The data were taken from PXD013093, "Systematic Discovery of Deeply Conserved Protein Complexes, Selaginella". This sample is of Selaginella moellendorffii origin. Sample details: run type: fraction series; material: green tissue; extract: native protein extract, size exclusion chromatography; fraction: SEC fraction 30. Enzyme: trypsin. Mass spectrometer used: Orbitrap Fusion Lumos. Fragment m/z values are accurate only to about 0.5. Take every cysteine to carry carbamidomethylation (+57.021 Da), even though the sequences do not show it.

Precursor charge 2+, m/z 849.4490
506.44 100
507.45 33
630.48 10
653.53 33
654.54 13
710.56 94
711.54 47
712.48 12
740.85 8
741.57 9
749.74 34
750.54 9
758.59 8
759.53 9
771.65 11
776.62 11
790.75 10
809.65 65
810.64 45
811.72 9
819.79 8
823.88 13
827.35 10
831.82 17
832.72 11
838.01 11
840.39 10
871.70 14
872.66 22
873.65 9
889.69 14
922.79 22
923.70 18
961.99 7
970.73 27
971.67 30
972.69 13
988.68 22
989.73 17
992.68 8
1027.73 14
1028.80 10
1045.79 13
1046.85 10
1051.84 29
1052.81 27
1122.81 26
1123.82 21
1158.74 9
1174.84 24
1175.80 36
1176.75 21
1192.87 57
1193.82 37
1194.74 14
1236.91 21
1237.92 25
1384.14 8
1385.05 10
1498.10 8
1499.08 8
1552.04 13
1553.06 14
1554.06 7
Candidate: TVNFNAEIVGFPYVK - high, 99%
Monoisotopic mass: 1696.8825 Da; Explained intensity: 71%; Protein match: Bet v I/Major latex protein domain-containing protein (SELMODRAFT_437706, D8QP07); Protein's organism: Selaginella moellendorffii; Order taken from the database: T1-V2, N3-F4, P12-V14
Assigned peaks:
ion	m/z
y4	506.44
y4 isotope	507.45
b6-NH3	630.48
y5	653.53
y5 isotope	654.54
y6	710.56
y6 isotope	711.54
y13++	749.74
b7-H2O	758.59
b7-NH3	759.53
b7	776.62
y7	809.65
b8-H2O	871.70
b8-NH3	872.66
b8-NH3 isotope	873.65
b8	889.69
y8	922.79
b9-H2O	970.73
b9-NH3	971.67
b9-NH3 isotope	972.69
b9	988.68
b9 isotope	989.73
b10-H2O	1027.73
b10-H2O isotope	1028.80
b10	1045.79
b10 isotope	1046.85
y9	1051.84
y10	1122.81
y10 isotope	1123.82
b11-H2O	1174.84
b11	1192.87
b11 isotope	1193.82
y11	1236.91
y13	1498.10
y13 isotope	1499.08
b14	1552.04
b14 isotope	1553.06